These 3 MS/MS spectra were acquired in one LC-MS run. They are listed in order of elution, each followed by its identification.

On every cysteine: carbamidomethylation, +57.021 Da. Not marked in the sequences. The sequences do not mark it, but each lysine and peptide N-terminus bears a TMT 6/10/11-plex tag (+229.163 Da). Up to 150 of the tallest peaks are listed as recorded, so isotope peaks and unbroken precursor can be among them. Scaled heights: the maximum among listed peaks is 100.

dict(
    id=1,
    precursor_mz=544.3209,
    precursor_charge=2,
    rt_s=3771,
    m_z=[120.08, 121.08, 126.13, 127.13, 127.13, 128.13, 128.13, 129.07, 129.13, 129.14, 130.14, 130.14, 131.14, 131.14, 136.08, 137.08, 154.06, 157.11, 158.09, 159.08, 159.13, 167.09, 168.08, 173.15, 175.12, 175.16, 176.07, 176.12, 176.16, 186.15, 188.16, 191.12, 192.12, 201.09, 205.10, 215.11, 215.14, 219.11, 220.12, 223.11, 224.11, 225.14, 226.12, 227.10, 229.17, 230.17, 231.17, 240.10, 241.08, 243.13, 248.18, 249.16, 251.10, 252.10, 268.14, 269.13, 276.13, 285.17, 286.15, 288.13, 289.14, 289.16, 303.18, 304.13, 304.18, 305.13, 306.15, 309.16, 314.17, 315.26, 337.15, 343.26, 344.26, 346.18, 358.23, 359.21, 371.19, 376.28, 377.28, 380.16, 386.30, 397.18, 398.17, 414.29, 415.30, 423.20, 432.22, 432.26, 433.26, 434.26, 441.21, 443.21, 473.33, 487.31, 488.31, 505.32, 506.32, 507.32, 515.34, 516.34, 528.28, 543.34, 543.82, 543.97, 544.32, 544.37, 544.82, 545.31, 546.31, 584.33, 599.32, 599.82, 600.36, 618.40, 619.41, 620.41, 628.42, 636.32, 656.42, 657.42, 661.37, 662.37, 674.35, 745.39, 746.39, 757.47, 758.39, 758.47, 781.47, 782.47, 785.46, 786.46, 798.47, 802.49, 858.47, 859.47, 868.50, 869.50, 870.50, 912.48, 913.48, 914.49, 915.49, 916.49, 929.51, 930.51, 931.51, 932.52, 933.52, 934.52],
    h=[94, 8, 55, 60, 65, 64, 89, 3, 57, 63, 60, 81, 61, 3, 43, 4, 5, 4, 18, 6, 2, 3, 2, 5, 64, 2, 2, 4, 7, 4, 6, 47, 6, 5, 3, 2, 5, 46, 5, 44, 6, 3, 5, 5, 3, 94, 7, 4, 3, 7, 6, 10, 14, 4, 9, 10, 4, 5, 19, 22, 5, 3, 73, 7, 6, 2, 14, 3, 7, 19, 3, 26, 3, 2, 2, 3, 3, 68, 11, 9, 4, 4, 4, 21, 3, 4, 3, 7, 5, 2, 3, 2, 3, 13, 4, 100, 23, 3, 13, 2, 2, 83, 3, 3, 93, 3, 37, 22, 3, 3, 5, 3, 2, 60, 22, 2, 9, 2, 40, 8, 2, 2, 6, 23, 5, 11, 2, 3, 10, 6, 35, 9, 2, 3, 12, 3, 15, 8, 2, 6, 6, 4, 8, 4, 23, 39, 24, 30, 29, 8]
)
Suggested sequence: LAELEQR
Assignment confidence: good
Also possible: nothing close
Observed mass: 1086.627 Da
Fragment ions: reporter (126.13), reporter (127.13), reporter (127.13), reporter (128.13), reporter (128.13), reporter (129.13), reporter (129.14), reporter (130.14), reporter (130.14), reporter (131.14), reporter (131.14), y1-H2O+ (157.11), y1-NH3+ (158.09), y1+ (175.12), y1+ isotope (176.12), cleaved tag (230.17), cleaved tag isotope (231.17), y2-H2O+ (285.17), y2-NH3+ (286.15), y2+ (303.18), y2+ isotope (304.18), internal AEL (314.17), a1+ (315.26), b1+ (343.26), b1+ isotope (344.26), internal LEQ (371.19), a2+ (386.30), b2+ (414.29), b2+ isotope (415.30), y3+ (432.22), internal AELE (443.21), a3+ (515.34), a3+ isotope (516.34), y4-NH3+ (528.28), p++ (544.32), p++ isotope (544.82), a4+ (628.42), b4+ (656.42), b4+ isotope (657.42), y5+ (674.35), y6+ (745.39), y6+ isotope (746.39), a5+ (757.47), a5+ isotope (758.47), b5+ (785.46), b5+ isotope (786.46)

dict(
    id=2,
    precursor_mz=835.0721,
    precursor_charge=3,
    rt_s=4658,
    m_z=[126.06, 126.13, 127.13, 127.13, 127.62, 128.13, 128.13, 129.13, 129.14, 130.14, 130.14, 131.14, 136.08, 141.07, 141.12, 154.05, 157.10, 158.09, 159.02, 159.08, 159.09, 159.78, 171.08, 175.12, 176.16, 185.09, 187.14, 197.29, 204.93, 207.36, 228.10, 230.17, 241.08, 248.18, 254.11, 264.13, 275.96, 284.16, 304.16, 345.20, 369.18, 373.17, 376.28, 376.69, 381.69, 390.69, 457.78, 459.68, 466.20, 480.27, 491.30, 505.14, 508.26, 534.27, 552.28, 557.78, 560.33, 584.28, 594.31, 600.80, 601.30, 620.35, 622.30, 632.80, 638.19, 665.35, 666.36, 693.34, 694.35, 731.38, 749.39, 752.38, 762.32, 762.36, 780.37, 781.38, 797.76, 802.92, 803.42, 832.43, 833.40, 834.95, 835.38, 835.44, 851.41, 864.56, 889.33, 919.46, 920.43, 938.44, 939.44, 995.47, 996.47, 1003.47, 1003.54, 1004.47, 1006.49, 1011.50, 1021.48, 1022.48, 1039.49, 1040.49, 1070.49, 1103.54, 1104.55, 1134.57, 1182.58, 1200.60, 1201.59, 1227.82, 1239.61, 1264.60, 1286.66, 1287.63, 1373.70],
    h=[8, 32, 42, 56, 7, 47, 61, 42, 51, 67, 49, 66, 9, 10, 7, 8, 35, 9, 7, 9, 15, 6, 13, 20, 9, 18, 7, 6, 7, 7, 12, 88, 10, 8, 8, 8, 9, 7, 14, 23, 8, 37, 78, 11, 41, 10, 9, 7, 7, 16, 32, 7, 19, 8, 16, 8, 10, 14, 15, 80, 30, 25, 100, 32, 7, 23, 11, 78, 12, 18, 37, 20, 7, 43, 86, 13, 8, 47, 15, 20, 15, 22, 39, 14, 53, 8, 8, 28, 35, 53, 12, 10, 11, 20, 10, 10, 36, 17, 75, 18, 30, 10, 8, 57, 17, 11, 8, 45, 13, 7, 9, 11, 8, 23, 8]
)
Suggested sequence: DYNASASTISPPSSM(+15.99)EEDK
Assignment confidence: firm
Also possible: nothing close
Observed mass: 2502.194 Da
Fragment ions: reporter (126.13), reporter (127.13), reporter (127.13), reporter (128.13), reporter (128.13), reporter (129.13), reporter (129.14), reporter (130.14), reporter (130.14), reporter (131.14), immonium Y (136.08), internal AS-H2O (141.07), internal SP-CO (157.10), internal AS (159.08), internal SP (185.09), cleaved tag (230.17), b1+ (345.20), internal SPPS (369.18), y1+ (376.28), a2+ (480.27), y2+ (491.30), b2+ (508.26), y8-CH4SO++ (552.28), y8++ (584.28), a3+ (594.31), y9-CH4SO++ (600.80), y9-CH4SO++ isotope (601.30), y3+ (620.35), b3+ (622.30), y9++ (632.80), a4+ (665.35), b4+ (693.34), b4+ isotope (694.35), y4-H2O+ (731.38), y4+ (749.39), a5+ (752.38), b5-H2O+ (762.36), b5+ (780.37), b5+ isotope (781.38), y5-CH4SO+ (832.43), b6-H2O+ (833.40), b6+ (851.41), y6-CH4SO+ (919.46), b7-H2O+ (920.43), b7+ (938.44), b7+ isotope (939.44), y7-CH4SO+ (1006.49), a8+ (1011.50), b8-H2O+ (1021.48), b8-H2O+ isotope (1022.48), b8+ (1039.49), b8+ isotope (1040.49), y7+ (1070.49), y8-CH4SO+ (1103.54), y8-CH4SO+ isotope (1104.55), b9-H2O+ (1134.57), y9-CH4SO+ (1200.60), y9-CH4SO+ isotope (1201.59), b10+ (1239.61), y9+ (1264.60), y10-CH4SO+ (1287.63)

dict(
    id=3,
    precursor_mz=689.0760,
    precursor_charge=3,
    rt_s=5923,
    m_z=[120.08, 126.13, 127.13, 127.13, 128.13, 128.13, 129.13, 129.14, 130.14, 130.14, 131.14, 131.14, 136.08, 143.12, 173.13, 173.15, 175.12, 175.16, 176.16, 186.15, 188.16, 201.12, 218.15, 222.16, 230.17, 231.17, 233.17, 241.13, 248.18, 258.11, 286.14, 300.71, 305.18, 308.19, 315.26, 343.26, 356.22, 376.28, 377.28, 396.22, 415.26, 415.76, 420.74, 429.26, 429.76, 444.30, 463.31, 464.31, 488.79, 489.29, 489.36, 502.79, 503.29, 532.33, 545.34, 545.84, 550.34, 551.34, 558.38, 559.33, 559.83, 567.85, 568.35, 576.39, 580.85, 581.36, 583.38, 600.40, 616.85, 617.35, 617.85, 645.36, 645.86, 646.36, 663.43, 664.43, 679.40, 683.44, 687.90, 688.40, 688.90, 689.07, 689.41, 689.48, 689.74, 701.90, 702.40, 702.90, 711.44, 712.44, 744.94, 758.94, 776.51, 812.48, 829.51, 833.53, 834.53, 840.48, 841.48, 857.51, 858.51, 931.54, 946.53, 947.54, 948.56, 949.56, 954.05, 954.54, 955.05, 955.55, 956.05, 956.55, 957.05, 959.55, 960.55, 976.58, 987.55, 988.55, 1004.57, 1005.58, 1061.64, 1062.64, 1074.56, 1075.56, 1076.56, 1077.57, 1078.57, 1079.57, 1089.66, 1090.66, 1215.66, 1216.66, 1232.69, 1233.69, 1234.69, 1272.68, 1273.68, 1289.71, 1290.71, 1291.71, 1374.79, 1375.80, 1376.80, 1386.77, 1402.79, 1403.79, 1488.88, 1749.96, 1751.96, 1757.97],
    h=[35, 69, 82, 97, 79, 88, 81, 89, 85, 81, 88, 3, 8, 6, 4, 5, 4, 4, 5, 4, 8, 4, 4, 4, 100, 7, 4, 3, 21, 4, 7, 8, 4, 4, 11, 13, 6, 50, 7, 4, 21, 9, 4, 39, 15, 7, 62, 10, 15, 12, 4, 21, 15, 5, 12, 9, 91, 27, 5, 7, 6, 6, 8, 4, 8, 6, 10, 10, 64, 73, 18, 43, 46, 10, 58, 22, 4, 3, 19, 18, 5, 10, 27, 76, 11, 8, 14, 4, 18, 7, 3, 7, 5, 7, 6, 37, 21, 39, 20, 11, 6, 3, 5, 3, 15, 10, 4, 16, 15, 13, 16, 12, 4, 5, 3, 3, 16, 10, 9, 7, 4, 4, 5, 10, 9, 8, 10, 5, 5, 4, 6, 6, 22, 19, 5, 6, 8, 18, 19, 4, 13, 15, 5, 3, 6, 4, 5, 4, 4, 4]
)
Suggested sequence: ITRQEFIDGILSSK
Assignment confidence: firm
Also possible: nothing close
Observed mass: 2064.206 Da
Fragment ions: immonium F (120.08), reporter (126.13), reporter (127.13), reporter (127.13), reporter (128.13), reporter (128.13), reporter (129.13), reporter (129.14), reporter (130.14), reporter (130.14), reporter (131.14), reporter (131.14), internal LS-CO (173.13), internal LS (201.12), cleaved tag (230.17), cleaved tag isotope (231.17), internal QE (258.11), internal IDG (286.14), b3++ (300.71), a1+ (315.26), b1+ (343.26), b4-NH3++ (356.22), y1+ (376.28), y1+ isotope (377.28), b5-NH3++ (420.74), b5++ (429.26), b5++ isotope (429.76), b2+ (444.30), y2+ (463.31), y2+ isotope (464.31), b6++ (502.79), b6++ isotope (503.29), y3-H2O+ (532.33), y3+ (550.34), y3+ isotope (551.34), b7++ (559.33), b7++ isotope (559.83), b3-NH3+ (583.38), b3+ (600.40), b8++ (616.85), b8++ isotope (617.35), b8++ 2nd isotope (617.85), b9++ (645.36), b9++ isotope (645.86), b9++ 2nd isotope (646.36), y4+ (663.43), y4+ isotope (664.43), p+++ (689.07), b10++ (701.90), b10++ isotope (702.40), b10++ 2nd isotope (702.90), b4-NH3+ (711.44), b4-NH3+ isotope (712.44), y5+ (776.51), a5+ (829.51), y6+ (833.53), y6+ isotope (834.53), b5-NH3+ (840.48), b5-NH3+ isotope (841.48), b5+ (857.51), b5+ isotope (858.51), y7+ (948.56), y7+ isotope (949.56), a6+ (976.58), b6-NH3+ (987.55), b6-NH3+ isotope (988.55), b6+ (1004.57), b6+ isotope (1005.58), y8+ (1061.64), y8+ isotope (1062.64), b8-NH3+ (1215.66), b8-NH3+ isotope (1216.66), b8+ (1232.69), b8+ isotope (1233.69), b8+ 2nd isotope (1234.69), b9-NH3+ (1272.68), b9-NH3+ isotope (1273.68), b9+ (1289.71), b9+ isotope (1290.71), b9+ 2nd isotope (1291.71), a10+ (1374.79), a10+ isotope (1375.80), a10+ 2nd isotope (1376.80), b10+ (1402.79), b10+ isotope (1403.79)

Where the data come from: The sample was prepared from Mus musculus. Triton X-100 insoluble spinal cord fraction, EasyPep trypsin/Lys-C digestion, TMT labelling, pooled, high-pH reversed-phase fractionation into 8 fractions, 135 min nanoLC gradient, Orbitrap Fusion Lumos, MS2 at 50k resolution. Sample details: material: spinal cord, Triton X-100 insoluble fraction; extract: 0.5% Triton X-100 insoluble fraction. The protease here was trypsin. The measurements were made on Orbitrap Fusion Lumos.